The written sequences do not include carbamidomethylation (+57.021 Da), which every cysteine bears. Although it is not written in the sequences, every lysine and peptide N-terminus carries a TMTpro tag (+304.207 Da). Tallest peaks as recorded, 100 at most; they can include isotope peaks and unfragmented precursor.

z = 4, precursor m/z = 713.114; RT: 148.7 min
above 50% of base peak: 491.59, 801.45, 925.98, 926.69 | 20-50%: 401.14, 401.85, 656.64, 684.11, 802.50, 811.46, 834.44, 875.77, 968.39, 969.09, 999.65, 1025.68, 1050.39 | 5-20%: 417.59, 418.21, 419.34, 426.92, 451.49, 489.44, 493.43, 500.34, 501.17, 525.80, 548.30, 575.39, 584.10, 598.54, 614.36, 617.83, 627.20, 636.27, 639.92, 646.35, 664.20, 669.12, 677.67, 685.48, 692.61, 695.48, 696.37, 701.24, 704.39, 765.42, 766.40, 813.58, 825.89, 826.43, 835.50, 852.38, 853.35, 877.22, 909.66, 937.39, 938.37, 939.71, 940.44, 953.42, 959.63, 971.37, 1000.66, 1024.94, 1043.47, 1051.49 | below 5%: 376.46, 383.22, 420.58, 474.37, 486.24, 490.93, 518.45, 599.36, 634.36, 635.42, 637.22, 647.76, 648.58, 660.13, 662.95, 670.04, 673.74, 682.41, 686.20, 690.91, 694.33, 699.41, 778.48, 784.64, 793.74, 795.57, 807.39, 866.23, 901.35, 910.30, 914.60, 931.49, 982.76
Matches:
  ALFESFPEDFYVEGLPEGVPFR | very high, 99%
Modified residues: only the fixed ones | Molecular formula: C130[13C]7H194N26[15N]2O38 | Share of listed intensity explained: 40% | Backbone bonds with an ion: 12 of 21 | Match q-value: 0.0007 | Organism: Mus musculus | Measured neutral mass: 2848.427 Da
Annotation: 419.34 [y3] | 518.45 [y4] | 575.39 [y5] | 704.39 [y6] | 801.45 [y7] | 914.60 [y8] | 925.98 [y16(2+)] | 489.44 [b2] | 765.42 [b4] | 852.38 [b5] | 825.89 [b11(2+)] | 875.77 [b12(2+)] | 968.39 [b14(2+)] | 1024.94 [b15(2+)] | 834.44 [b5-H2O] | 401.14 [y3-H2O or y7(2+)] | 500.34 [y4-H2O or b6(2+)] | 999.65 [b6 or y17(2+)] | 802.50 [y7+i] | 835.50 [b5-H2O+i] | 853.35 [b5+i]

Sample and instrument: The origin of the sample is Mus musculus. Sample details: material: retina; mixed conditions: nine mouse strains at 4, 12 and 18 months, both sexes, plus pooled carrier channel. Proteins were digested with trypsin. Instrument: Orbitrap Eclipse, CID. Expect fragment mass errors of up to 0.5 m/z.